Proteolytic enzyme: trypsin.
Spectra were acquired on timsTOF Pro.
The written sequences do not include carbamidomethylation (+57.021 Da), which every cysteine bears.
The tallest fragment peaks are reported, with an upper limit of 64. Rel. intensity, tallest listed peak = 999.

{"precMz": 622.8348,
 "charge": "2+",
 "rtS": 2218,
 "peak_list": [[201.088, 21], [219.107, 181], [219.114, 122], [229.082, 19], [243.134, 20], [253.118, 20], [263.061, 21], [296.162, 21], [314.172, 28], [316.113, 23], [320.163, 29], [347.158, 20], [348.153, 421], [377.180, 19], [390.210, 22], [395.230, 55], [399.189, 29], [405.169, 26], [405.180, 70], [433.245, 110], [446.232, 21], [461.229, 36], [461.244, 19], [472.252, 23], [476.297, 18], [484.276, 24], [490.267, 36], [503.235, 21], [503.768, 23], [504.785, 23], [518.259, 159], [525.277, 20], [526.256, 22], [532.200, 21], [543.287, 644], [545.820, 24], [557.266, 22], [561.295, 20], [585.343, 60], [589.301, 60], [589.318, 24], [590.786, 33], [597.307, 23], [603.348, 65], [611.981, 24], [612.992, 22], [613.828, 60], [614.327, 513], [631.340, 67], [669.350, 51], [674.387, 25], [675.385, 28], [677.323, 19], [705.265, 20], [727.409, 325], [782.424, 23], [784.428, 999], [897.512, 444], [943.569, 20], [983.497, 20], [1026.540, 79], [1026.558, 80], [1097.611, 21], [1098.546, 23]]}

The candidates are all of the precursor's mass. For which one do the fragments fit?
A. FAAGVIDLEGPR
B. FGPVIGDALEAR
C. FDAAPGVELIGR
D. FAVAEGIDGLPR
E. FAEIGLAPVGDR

Result: E, FAEIGLAPVGDR. Counting the matched b and y ions gives 4 for A, 1 for B, 2 for C, 5 for D and 13 for E.

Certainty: near certain, 99%
Marked peaks: y(4)+ (446.23); y(5)+ (543.29); y(6)+ (614.33); y(7)+ (727.41); y(8)+ (784.43); y(9)+ (897.51); y(10)+ (1026.56); y(11)+ (1097.61); b(2)+ (219.11); b(3)+ (348.15); b(4)+ (461.24); b(5)+ (518.26); b(6)+ (631.34); y(5)-H2O+ (525.28); y(5)-NH3+ (526.26); y(6)-NH3+ (597.31); y(10)-H2O++ (504.79); a(3)+ (320.16); a(4)+ (433.25); a(5)+ (490.27); a(6)+ (603.35); parent-H2O++ (613.83); internal AE (201.09); internal EI (243.13); internal AEI (314.17)